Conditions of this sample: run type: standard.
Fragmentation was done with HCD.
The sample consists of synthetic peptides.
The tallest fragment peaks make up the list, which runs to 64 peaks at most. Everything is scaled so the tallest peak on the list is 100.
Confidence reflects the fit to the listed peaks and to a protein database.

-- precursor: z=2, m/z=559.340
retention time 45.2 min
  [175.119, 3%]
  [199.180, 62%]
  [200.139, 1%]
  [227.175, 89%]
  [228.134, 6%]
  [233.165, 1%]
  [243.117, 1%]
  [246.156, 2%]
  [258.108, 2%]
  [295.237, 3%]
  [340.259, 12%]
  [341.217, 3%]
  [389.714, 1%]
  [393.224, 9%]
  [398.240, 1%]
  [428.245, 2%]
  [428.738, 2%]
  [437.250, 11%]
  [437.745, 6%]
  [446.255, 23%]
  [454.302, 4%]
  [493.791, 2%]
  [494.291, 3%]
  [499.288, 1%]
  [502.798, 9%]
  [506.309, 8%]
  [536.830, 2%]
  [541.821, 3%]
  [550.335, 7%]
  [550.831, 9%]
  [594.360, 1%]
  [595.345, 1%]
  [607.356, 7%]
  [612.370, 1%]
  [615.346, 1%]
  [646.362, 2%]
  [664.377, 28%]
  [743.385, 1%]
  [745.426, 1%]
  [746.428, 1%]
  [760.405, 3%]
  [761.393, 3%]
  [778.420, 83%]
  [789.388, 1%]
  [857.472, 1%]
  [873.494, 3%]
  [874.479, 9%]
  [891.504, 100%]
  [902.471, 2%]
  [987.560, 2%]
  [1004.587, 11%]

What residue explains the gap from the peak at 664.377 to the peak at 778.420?
The observed gap, 114.043, agrees with the residue mass of asparagine (N), 114.043.

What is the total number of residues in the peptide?
Its length is 10 residues.

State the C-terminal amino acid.
Arginine, written R.

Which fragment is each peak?
y1 +R = 175.119; y2 +A = 246.156; y3 +F = 393.224; y4 +I = 506.309; y5 +T = 607.356; y6 +G = 664.377; y7 +N = 778.420; y7^2 = 389.714; y8 +I = 891.504; y8^2 = 446.255; y9 +L = 1004.587; y9^2 = 502.798; b2 +IL = 227.175; b3 +I = 340.259; b4 +N = 454.302; b6 +GT = 612.370; y6-H2O = 646.362; y7-H2O = 760.405; y7-NH3 = 761.393; y8-H2O = 873.494; y8-NH3 = 874.479; y8-H2O^2 = 437.250; y8-NH3^2 = 437.745; y9-NH3 = 987.560; y9-H2O^2 = 493.791; b6-H2O = 594.360; b6-NH3 = 595.345; a2 = 199.180; precursor-H2O^2 = 550.335; precursor-NH3^2 = 550.831; internal IN-CO = 200.139; internal IN = 228.134; internal LIN = 341.217; internal LING = 398.240

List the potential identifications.
ILINGTIFAR [confident, 99%]

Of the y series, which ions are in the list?
y1, y2, y3, y4, y5, y6, y7, y8 and y9.